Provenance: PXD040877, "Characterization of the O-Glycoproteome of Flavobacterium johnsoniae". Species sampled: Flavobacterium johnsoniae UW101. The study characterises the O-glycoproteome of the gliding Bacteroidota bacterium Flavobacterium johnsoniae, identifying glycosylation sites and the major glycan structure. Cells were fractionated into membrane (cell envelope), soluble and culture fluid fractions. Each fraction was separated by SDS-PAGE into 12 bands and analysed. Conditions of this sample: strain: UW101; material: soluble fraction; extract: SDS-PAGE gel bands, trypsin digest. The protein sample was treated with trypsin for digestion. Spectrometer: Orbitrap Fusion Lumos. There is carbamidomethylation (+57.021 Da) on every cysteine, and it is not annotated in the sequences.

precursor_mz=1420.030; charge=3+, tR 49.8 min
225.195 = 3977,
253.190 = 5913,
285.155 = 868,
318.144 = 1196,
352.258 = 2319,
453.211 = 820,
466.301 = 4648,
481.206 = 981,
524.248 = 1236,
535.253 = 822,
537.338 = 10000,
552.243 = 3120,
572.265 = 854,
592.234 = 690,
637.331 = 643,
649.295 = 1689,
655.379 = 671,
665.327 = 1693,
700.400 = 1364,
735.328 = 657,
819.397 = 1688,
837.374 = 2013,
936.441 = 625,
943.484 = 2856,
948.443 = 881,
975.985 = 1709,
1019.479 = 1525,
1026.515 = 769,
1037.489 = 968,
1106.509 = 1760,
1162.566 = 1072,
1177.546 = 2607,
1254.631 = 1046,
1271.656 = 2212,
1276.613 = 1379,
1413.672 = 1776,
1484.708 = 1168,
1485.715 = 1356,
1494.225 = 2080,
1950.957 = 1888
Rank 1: [+26.0157]-ILVNAYNETNIPGYYAIGDVTPGQALAHVASAEGINCVEK, tentative, 40% / something else, tentative, 60%
Ions assigned: a2 (225.20); b2 (253.19); int(VNA) (285.16); int(PGY) (318.14); b3 (352.26); b4 (466.30); int(PGYY) (481.21); y4 (535.25); b5 (537.34); int(PGYYA) (552.24); y5 (649.30); int(PGYYAI) (665.33); b6 (700.40); y7 (819.40); b8 (943.48); y8 (948.44); y19++ (975.99); y9 (1019.48); y20++ (1026.52); y10 (1106.51); y11 (1177.55); b11-NH3 (1254.63); b11 (1271.66); y12 (1276.61); y13 (1413.67); y14 (1484.71); y29-NH3++ (1485.72); y29++ (1494.23); y19 (1950.96)